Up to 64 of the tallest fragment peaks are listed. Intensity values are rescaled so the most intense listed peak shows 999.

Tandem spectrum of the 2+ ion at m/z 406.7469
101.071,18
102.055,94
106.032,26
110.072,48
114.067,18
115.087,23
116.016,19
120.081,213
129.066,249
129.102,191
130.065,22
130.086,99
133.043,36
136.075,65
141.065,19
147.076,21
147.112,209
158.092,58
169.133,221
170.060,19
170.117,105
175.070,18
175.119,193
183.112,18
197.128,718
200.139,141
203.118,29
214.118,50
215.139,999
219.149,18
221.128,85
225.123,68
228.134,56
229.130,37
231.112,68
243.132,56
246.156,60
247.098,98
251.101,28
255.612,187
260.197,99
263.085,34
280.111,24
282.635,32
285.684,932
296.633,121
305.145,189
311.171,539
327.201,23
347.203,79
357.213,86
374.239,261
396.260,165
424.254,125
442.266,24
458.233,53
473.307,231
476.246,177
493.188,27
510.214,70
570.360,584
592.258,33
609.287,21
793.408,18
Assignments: 147.112 y1 +K, 260.197 y2 +I, 374.239 y3 +N, 473.307 y4 +V, 570.360 y5 +P, 285.684 y5^2, 243.132 b2 +EI, 129.102 y1-18, 130.086 y1-17, 357.213 y3-17, 225.123 b2-18, 102.055 a1, 215.139 a2, 169.133 int PV-28, 197.128 int PV, 200.139 int NI-28, 214.118 int VN, 228.134 int NI, 311.171 int PVN, 327.201 int VNI, 424.254 int IPVN
Interpretation: EIPVNIK 0.99
PTMs: none
Precursor error: -1.4 ppm
Intensity explained: 67%
Bonds covered: 5 of 6
Precursor neutral mass: 811.479 Da
Stretches of unproven order: E1-I2

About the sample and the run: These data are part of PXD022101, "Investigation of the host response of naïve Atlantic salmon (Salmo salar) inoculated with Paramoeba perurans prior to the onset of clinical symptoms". Organism of origin: Salmo salar. Naive Atlantic salmon were challenged with the amoeba Paramoeba perurans, the cause of amoebic gill disease, and gill and serum were sampled from unchallenged controls and at 2, 3, 4, 7, 9, 11 and 14 days post-inoculation (four fish per timepoint). Label-free proteomics compared each timepoint with naive controls to characterise the early host immune response. This deposit holds serum runs only. The digestion used trypsin. Note that the data were acquired on Q Exactive with HCD fragmentation.